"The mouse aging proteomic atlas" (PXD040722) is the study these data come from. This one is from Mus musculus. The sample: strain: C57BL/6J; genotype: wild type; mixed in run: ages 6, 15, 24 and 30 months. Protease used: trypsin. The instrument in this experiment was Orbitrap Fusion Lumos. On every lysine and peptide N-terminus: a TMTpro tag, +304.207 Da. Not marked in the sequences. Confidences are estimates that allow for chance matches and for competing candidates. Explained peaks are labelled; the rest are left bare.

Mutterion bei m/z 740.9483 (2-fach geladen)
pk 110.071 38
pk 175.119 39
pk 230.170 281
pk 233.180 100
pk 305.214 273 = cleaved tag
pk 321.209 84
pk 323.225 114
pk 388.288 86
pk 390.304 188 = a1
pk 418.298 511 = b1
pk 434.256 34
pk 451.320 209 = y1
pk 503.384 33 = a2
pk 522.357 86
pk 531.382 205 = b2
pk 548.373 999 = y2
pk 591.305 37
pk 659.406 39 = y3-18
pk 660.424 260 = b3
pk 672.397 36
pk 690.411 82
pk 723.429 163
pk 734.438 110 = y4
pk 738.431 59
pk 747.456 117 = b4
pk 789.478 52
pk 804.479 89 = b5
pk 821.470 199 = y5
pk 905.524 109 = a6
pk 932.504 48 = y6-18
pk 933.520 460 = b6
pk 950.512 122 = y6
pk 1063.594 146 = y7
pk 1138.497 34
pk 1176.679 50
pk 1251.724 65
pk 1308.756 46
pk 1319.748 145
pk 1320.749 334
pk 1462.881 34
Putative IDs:
1. LLESGEPK, 99%
Calculated monoisotopic mass: 1479.8794 Da | Matched intensity: 67% | Cleavages seen: 7 of 7 | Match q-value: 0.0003 | Precursor neutral mass: 1479.882 Da